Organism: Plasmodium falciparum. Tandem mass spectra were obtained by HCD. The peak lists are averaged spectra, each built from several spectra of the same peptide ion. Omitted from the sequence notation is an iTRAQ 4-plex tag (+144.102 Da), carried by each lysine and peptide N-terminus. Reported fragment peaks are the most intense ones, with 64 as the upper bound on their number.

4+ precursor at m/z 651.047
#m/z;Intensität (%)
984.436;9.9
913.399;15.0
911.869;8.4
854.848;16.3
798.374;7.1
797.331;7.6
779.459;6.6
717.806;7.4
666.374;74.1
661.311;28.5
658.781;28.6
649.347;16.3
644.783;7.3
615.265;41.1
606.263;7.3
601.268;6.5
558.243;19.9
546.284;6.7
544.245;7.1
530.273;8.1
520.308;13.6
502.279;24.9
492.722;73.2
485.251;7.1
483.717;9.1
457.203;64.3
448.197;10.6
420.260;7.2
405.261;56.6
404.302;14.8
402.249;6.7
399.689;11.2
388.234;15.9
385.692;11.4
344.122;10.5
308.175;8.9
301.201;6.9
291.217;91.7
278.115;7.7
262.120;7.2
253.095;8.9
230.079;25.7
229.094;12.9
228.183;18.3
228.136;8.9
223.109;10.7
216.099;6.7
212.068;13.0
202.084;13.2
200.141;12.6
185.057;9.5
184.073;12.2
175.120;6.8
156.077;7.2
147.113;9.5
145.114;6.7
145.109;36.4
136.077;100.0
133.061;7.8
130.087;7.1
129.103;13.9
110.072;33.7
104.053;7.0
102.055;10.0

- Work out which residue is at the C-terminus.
  Residue: lysine (K).

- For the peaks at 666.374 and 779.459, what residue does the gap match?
  Spacing 113.085 -> leucine or isoleucine (L/I), residue mass 113.084.

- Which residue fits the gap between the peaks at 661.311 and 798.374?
  The distance between the peaks is 137.063, which fits the residue mass of histidine (H), 137.059.

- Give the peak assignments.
  291.217 is y1 | 405.261 is y2 | 666.374 is y4 | 779.459 is y5 | 308.175 is b1 | 546.284 is b3 | 661.311 is b4 | 798.374 is b5 | 399.689 is b5 2+ | 913.399 is b6 | 457.203 is b6 2+ | 984.436 is b7 | 492.722 is b7 2+ | 558.243 is b8 2+ | 615.265 is b9 2+ | 658.781 is b10 2+ | 797.331 is b12 2+ | 854.848 is b13 2+ | 911.869 is b14 2+ | 388.234 is y2-NH3 | 502.279 is y3-NH3 | 649.347 is y4-NH3 | 448.197 is b6-H2O 2+ | 483.717 is b7-H2O 2+ | 606.263 is b9-H2O 2+ | 184.073 is int(NS-H2O) | 200.141 is int(NI-CO) | 202.084 is int(NS) | 228.136 is int(NI) | 229.094 is int(NN) | 230.079 is int(ND) | 253.095 is int(HD) | 262.120 is int(FN) | 278.115 is int(YN) | 344.122 is int(NDN) | 104.053 is Imm-M | 110.072 is Imm-H | 136.077 is Imm-Y | 145.109 is intact tag

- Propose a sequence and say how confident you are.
  YTHDHDAMNSYNDNIFNNK
Reliability: very strong
Alternative assignments: n/a

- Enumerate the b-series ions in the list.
  b1, b3, b4, b5, b6, b7, b8, b9, b10, b12, b13 and b14.

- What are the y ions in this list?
  y1, y2, y4 and y5.

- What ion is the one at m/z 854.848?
  Assignment for m/z 854.848: b13 2+, i.e. the first 13 residues (YTHDHDAMNSYND), charge 2+.